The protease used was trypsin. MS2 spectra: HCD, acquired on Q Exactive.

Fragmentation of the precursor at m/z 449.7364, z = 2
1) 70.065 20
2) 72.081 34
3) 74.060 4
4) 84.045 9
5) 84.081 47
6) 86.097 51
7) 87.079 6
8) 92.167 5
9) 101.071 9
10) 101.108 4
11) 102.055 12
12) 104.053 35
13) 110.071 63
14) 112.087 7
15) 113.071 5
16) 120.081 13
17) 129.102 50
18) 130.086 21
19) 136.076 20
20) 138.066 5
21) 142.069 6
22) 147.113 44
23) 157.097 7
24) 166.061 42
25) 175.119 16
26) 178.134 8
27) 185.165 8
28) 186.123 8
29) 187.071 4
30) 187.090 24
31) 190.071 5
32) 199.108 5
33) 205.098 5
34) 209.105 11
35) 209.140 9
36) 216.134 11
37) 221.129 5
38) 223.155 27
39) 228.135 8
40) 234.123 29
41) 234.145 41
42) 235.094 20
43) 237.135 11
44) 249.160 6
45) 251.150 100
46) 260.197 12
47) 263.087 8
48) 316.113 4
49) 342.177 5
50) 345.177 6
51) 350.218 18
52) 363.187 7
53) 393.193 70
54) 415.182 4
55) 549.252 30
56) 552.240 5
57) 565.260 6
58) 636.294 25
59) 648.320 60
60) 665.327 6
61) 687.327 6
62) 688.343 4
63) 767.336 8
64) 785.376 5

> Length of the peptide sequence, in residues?
8 amino acid residues.

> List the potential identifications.
- LHVGEESK | confident

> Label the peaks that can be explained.
y(1) +K 147.113, y(2) +S 234.145, y(3) +E 363.187, y(5) +GE 549.252, y(6) +V 648.320, y(7) +H 785.376, y(7)^2 393.193, b(2) +LH 251.150, b(3) +V 350.218, b(6) +GEE 665.327, y(1)-H2O 129.102, y(1)-NH3 130.086, y(2)-H2O 216.134, y(3)-H2O 345.177, a(2) 223.155, internal-VG 157.097, internal-GE 187.071, internal-HV-CO 209.140, internal-HV 237.135, internal-GEE 316.113, internal-VGEE 415.182, immonium V 72.081, immonium E-H2O 84.045, immonium K-NH3 84.081, immonium L/I 86.097, immonium K 101.108, immonium E 102.055, immonium H 110.071

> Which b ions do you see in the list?
b2, b3 and b6.

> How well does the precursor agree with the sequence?
Expected m/z 449.7351; deviation +2.9 ppm.

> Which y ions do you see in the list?
y1, y2, y3, y5, y6 and y7.

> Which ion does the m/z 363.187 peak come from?
m/z 363.187 is labelled y(3), which refers to the last 3 residues (ESK), charge 1+.